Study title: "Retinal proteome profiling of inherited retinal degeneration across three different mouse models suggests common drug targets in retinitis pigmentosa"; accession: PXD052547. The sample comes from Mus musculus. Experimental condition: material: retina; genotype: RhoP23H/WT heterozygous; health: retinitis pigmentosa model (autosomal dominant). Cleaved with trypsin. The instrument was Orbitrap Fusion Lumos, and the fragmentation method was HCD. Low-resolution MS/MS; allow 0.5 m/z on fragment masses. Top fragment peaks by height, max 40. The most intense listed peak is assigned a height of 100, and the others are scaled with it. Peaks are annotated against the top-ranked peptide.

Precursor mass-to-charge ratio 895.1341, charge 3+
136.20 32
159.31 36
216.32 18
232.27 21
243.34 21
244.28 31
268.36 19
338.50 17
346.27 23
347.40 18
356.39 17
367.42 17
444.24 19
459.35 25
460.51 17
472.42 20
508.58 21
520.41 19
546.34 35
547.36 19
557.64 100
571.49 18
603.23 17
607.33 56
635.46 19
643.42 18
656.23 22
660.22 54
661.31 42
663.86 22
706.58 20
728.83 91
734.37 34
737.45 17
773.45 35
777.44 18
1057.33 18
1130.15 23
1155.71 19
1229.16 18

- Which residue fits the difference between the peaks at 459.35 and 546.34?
  The distance between the peaks is 86.99, which fits the residue mass of serine (S), 87.03.

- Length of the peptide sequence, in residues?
  24 residues long.

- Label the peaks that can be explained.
  y2 at 232.27, y3 at 346.27, y4 at 459.35, y5 at 546.34, y6 at 660.22, y7 at 773.45, b6 at 607.33, b10++ at 557.64, b12++ at 663.86, b13++ at 728.83, y6-NH3 at 643.42, b5 or y9++ at 508.58, imm Y at 136.20

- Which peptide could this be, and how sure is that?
  SHIGLVYSQQVNEVLDQLNSLNGR
ID confidence: confident, 99%

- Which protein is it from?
  MAP kinase-activating death domain protein (Madd, Q80U28), residues 1399 to 1422.

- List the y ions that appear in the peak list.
  y2, y3, y4, y5, y6 and y7.